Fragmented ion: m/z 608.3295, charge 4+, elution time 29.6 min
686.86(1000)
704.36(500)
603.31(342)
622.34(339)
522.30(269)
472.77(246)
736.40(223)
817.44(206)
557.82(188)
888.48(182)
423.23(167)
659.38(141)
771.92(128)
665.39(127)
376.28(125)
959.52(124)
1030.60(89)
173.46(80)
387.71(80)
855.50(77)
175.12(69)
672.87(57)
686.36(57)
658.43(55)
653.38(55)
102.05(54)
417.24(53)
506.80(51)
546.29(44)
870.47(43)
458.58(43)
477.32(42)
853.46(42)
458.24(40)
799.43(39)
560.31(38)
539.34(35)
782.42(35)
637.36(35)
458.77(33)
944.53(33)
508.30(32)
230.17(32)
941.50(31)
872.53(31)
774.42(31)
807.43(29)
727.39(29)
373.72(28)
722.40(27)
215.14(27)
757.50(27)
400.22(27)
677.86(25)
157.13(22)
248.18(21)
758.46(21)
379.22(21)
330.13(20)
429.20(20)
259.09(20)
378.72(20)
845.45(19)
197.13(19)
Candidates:
- (tmt)-AHQAHAVVAEEVAALTGELER (99%)
PTMs: a TMT 6/10/11-plex tag on the N-terminus | Theoretical neutral mass: 2429.2866 Da | Error: +1.0 ppm | Backbone bonds with an ion: 16 of 20 | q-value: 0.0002 | Protein match: Zinc finger HIT domain-containing protein 2 (ZNHIT2, Q9UHR6) | Taxon: Homo sapiens | Observed mass: 2429.289 Da | Order not fixed by the main ion series: A1-A4, L19-E20
Assigned peaks: {"immonium E": 102.05, "y1": 175.12, "internal-LT-H2O": 197.13, "internal-LT": 215.14, "whole tag": 230.17, "internal-EE": 259.09, "internal-AEE": 330.13, "b5²⁺": 387.71, "y3-NH3": 400.22, "y3": 417.24, "b6²⁺": 423.23, "internal-VAEE": 429.20, "b11³⁺": 458.24, "b11³⁺ isotope": 458.58, "b7²⁺": 472.77, "b8²⁺": 522.30, "y4": 546.29, "b9²⁺": 557.82, "y5": 603.31, "b10²⁺": 622.34, "b4": 637.36, "b11-H2O²⁺": 677.86, "b11²⁺": 686.86, "y6": 704.36, "b12-H2O²⁺": 727.39, "b12²⁺": 736.40, "b13²⁺": 771.92, "b5": 774.42, "y7-H2O": 799.43, "b14²⁺": 807.43, "y7": 817.44, "b6": 845.45, "y8-H2O": 870.47, "y8": 888.48, "y9-H2O": 941.50, "b7": 944.53, "y9": 959.52}

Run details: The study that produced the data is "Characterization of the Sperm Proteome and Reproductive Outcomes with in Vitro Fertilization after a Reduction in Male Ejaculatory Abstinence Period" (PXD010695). Organism of origin: Homo sapiens. Sample conditions: material: sperm from semen; clinical group: normal. Cleaved with trypsin. Mass spectrometer: Orbitrap Fusion. Fragmentation method: HCD.